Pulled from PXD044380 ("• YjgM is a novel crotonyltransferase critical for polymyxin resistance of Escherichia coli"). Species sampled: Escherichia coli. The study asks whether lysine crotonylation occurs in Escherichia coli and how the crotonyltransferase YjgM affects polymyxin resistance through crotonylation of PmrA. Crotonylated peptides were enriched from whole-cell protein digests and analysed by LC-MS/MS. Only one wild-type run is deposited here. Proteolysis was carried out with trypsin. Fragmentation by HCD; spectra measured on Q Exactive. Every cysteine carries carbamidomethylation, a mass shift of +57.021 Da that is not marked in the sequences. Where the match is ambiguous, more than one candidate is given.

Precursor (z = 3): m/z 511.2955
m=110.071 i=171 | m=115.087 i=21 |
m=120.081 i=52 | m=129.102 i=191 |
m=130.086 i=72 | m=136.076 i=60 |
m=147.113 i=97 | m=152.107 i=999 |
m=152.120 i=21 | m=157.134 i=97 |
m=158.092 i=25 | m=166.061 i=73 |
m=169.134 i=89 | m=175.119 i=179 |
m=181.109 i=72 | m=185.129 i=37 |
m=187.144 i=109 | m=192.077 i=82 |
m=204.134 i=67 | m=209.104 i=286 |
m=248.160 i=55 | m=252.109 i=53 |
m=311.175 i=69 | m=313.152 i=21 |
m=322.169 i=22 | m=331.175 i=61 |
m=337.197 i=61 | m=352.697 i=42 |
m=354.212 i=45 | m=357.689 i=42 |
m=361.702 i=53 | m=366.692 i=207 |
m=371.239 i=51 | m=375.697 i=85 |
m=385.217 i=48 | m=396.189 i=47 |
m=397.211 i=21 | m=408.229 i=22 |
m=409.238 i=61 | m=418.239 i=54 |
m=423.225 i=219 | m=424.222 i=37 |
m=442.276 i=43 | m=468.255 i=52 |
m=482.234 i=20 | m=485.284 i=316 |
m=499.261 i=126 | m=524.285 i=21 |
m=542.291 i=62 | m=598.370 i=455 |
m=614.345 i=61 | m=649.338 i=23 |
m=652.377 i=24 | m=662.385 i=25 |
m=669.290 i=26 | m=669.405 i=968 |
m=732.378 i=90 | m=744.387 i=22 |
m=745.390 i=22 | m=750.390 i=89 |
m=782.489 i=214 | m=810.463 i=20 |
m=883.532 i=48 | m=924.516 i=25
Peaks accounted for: 669.405 (y5); 598.370 (y4); 485.284 (y3); 209.104 (b2); 782.489 (y6); 366.692 (b8-H2O^2); 175.119 (y1); 110.071 (Imm-H); 157.134 (int IA-CO); 732.378 (b8-H2O); 750.390 (b8); 375.697 (b8^2); 181.109 (a2); 337.197 (b3); 468.255 (y3-NH3); 371.239 (y2); 883.532 (y7); 354.212 (y2-NH3); 442.276 (y7^2); 185.129 (int IA); 158.092 (y1-NH3); 662.385 (y12^2); 652.377 (y5-NH3); 649.338 (b7); 313.152 (int PGSA)
Assignment: AHKPGSATIALNK[Crotonyl]R (prob. 99%)
Monoisotopic mass: 1530.8631 Da; Matched intensity: 53%; Cleavages seen: 9 of 13